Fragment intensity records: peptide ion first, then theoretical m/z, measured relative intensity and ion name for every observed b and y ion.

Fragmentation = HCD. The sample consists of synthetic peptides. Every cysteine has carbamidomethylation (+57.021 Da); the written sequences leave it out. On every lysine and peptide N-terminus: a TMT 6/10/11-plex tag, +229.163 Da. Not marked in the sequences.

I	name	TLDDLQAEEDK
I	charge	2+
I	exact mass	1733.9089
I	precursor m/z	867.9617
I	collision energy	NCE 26
#ProductMz  Height  Annotation
376.276  63.6  y1
444.302  9.1  b2
491.303  18.2  y2
559.329  54.5  b3
620.345  18.2  y3
674.356  72.7  b4
749.388  18.2  y4
787.440  18.2  b5
915.498  18.2  b6
948.484  18.2  y6
986.536  18.2  b7
1061.568  72.7  y7
1115.578  18.2  b8
1176.595  72.7  y8
1244.621  18.2  b9
1291.621  18.2  y9
1359.648  100.0  b10
END

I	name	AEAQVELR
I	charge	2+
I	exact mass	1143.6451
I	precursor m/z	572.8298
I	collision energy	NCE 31
#ProductMz  Height  Annotation
175.119  33.3  y1
288.203  100.0  y2
301.207  11.1  b1
430.250  11.1  b2
501.287  5.6  b3
629.346  27.8  b4
715.410  11.1  y6
728.414  22.2  b5
844.452  11.1  y7
857.457  77.8  b6
970.541  11.1  b7
END

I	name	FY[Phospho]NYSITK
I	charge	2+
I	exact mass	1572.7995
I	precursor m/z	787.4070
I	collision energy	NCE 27
#ProductMz  Height  Annotation
376.276  74.0  y1
377.239  37.0  b1
477.323  100.0  y2
590.407  29.0  y3
620.268  19.0  b2
677.440  55.0  y4
734.311  34.0  b3
840.503  27.0  y5
897.375  37.0  b4
954.546  13.0  y6
984.407  9.0  b5
1097.491  27.0  b6
1197.575  22.0  y7
END

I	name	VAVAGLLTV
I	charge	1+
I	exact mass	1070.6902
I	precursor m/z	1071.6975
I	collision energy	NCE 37
#ProductMz  Height  Annotation
219.134  3.0  y2
329.239  51.0  b1
400.276  100.0  b2
445.302  3.0  y4
499.344  66.0  b3
570.381  37.0  b4
627.403  81.0  b5
740.487  34.0  b6
853.571  10.0  b7
954.619  4.0  b8
END

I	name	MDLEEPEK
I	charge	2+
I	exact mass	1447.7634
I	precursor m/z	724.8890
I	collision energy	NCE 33
#ProductMz  Height  Annotation
361.211  26.0  b1
376.276  48.0  y1
476.238  90.0  b2
505.318  4.0  y2
589.322  17.0  b3
602.371  100.0  y3
718.364  45.0  b4
731.414  24.0  y4
847.407  51.0  b5
860.456  12.0  y5
944.460  3.0  b6
973.540  20.0  y6
1073.502  7.0  b7
1088.567  9.0  y7
END

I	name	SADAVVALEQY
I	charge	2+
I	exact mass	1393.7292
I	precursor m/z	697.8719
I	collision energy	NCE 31
#ProductMz  Height  Annotation
182.081  13.0  y1
310.140  9.0  y2
317.202  1.0  b1
388.239  1.0  b2
439.182  1.0  y3
503.266  11.0  b3
574.303  24.0  b4
673.372  93.0  b5
772.440  68.0  b6
843.477  100.0  b7
956.561  29.0  b8
1085.604  26.0  b9
1213.663  2.0  b10
END